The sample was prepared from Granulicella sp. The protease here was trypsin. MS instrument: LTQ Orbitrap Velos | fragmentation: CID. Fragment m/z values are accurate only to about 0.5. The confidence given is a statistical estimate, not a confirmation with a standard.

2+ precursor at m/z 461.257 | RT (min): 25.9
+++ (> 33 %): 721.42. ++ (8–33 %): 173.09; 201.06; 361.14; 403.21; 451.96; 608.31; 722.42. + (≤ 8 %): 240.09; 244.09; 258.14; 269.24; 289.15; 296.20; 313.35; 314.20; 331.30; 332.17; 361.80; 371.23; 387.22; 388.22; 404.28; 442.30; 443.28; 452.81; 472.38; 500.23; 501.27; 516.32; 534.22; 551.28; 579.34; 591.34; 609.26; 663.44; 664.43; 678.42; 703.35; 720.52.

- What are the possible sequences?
  TVIGYGSPK, high

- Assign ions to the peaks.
  173.09 a2 | 201.06 b2 | 296.20 b3-H2O | 331.30 y3 | 361.14 y7^2+ | 388.22 y4 | 451.96 precursor-H2O^2+ | 516.32 b5-H2O | 551.28 y5 | 608.31 y6 | 609.26 y6 M+1 | 721.42 y7 | 722.42 y7 M+1

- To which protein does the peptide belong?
  Transketolase (HDF16_003974, A0A7W8E550, Granulicella aggregans), residues 251 to 259; the same sequence is also encoded elsewhere (other genes: 1).

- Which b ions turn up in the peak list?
  b2.